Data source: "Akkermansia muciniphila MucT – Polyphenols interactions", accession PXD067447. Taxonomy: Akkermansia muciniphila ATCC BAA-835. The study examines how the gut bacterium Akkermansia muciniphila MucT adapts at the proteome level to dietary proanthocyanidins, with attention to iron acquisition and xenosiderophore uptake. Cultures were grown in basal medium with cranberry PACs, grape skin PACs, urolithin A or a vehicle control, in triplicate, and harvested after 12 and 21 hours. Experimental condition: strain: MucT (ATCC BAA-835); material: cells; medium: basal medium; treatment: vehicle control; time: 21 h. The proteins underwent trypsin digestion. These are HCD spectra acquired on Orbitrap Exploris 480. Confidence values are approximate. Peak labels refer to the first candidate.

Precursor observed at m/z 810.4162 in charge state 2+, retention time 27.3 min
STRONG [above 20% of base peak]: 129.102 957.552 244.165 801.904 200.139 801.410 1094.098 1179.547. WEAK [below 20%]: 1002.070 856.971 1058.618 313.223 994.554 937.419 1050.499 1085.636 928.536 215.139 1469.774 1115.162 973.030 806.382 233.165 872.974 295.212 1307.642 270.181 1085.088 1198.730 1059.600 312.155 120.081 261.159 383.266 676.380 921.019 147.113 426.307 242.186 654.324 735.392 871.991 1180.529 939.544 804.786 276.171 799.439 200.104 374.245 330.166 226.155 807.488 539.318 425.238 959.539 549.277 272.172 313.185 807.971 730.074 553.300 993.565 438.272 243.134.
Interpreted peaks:
272.17  y2+
549.28  y4+
806.38  y6+
937.42  y7+
1050.50  y8+
1179.55  y9+
1307.64  y10+
654.32  y10++
200.10  b2+
313.19  b3+
553.30  b5-NH3+
801.41  parent-H2O++
801.90  parent-NH3++
Ranked matches: {"QALKELMQEYNPR": "99%"}
Mass error: +2.5 ppm
Share of listed intensity explained: 21%
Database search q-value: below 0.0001
Protein: Alpha/beta hydrolase (Amuc_0194, B2UM89)
Order taken from the database: Q1-A2, Q8-E9, Y10-N11, P12-R13
Likely also present: AKILFLESNTLLKPAIHTYKK, 3+, precursor 810.15. Ions: y1+ 147.11, b2+ 200.14, b3+ 313.22, b4+ 426.31, y3+ 438.27, y4+ 539.32, y5+ 676.38, y8+ 957.55, y10+ 1198.73